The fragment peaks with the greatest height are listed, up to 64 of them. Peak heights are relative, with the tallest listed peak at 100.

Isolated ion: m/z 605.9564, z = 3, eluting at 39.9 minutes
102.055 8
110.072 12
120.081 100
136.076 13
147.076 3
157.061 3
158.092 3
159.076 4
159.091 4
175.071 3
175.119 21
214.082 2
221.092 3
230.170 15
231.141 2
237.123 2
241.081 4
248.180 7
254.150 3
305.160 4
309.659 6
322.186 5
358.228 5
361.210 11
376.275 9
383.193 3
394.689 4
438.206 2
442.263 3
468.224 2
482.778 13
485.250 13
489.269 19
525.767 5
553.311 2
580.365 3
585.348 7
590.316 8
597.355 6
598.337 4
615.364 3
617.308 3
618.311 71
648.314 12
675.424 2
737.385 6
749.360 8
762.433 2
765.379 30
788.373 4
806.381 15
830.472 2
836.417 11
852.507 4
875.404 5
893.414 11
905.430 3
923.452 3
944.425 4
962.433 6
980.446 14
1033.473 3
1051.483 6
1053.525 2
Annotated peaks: y1 +R = 175.12; y2 +F = 322.19; y3 +Y = 485.25; y4 +Y = 648.31; y5 +T = 749.36; y6 +G = 806.38; y7 +S = 893.41; y8 +S = 980.45; y9 +A = 1051.48; b1 +(tmt)-M = 361.21; b2 +Q = 489.27; b3 +E = 618.31; b4 +F = 765.38; b5 +A = 836.42; b6 +S = 923.45; y1-17 = 158.09; y2-17 = 305.16; y3-17 = 468.22; y6-18 = 788.37; y6-18^2 = 394.69; y7-18 = 875.40; y7-18^2 = 438.21; y8-18 = 962.43; y9-18 = 1033.47; b6-18 = 905.43; a3 = 590.32; a4 = 737.39; internal-SS-28 = 147.08; internal-SS-18 = 157.06; internal-AS = 159.08; internal-SS = 175.07; Imm-E = 102.06; Imm-F = 120.08; Imm-Y = 136.08; cleaved tag = 230.17
Match: (tmt)-MQEFASSGTYYFR
Confidence: almost certain, 99%
Competing matches: none found
Theoretical neutral mass: 1814.8501 Da; Backbone bonds with an ion: 12 of 12; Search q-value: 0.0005; Observed mass: 1814.847 Da

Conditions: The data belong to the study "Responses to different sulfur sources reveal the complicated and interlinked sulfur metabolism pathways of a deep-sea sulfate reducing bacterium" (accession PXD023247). Organism(s): Oceanidesulfovibrio marinus. Sample details: run type: fraction series; strain: CS1; material: cells. The proteins had been digested by trypsin. Instrument and fragmentation method: Q Exactive Plus, HCD.